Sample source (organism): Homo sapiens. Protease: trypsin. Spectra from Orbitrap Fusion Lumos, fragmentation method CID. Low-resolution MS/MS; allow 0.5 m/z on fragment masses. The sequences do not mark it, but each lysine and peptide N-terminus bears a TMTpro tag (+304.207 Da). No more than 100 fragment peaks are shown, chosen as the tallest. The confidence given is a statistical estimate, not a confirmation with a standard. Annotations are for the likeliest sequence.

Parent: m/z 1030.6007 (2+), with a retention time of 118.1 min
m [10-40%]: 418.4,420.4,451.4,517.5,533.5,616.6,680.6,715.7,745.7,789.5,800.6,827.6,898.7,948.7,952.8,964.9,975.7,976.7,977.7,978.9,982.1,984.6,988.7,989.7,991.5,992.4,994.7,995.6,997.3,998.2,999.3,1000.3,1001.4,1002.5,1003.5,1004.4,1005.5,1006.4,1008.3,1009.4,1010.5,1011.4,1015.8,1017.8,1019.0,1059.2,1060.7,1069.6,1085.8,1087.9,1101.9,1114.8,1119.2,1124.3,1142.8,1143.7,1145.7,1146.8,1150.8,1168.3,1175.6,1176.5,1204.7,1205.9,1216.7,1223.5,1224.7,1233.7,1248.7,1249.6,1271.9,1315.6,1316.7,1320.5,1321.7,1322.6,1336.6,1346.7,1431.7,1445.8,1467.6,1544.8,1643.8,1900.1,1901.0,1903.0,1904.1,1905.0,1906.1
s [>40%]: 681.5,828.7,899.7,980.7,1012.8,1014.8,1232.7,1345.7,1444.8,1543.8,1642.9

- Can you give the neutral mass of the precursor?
  That works out to 2059.187 Da: (m/z − 1.00728) × 2.

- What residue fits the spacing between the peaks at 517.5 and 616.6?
  The residue mass of valine (V) is 99.1, which matches the gap of 99.1.

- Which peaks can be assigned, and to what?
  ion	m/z
y(7)	789.5
y(10) +NIE	1145.7
y(11) +S	1232.7
y(12) +I	1345.7
y(13) +V	1444.8
y(14) +V	1543.8
y(15) +V	1642.9
b(1) +L	418.4
b(2) +V	517.5
b(3) +V	616.6
b(4) +V	715.7
b(5) +I	828.7
b(8) +SNI	1142.8
b(9) +E	1271.9
b(7)-NH3	1012.8
a(5)	800.6
b(8) iso1	1143.7
y(10) iso1	1146.8
y(11) iso1	1233.7
y(12) iso1	1346.7
y(13) iso1	1445.8
y(15) iso1	1643.8

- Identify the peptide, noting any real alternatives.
  #1 LVVVISNIESGEVLER	0.99

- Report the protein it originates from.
  Mitotic spindle assembly checkpoint protein MAD2A (MAD2L1, Q13257), residues 84 to 99.

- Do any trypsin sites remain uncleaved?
  Missed sites: 0.

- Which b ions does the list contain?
  b1, b2, b3, b4, b5, b8 and b9.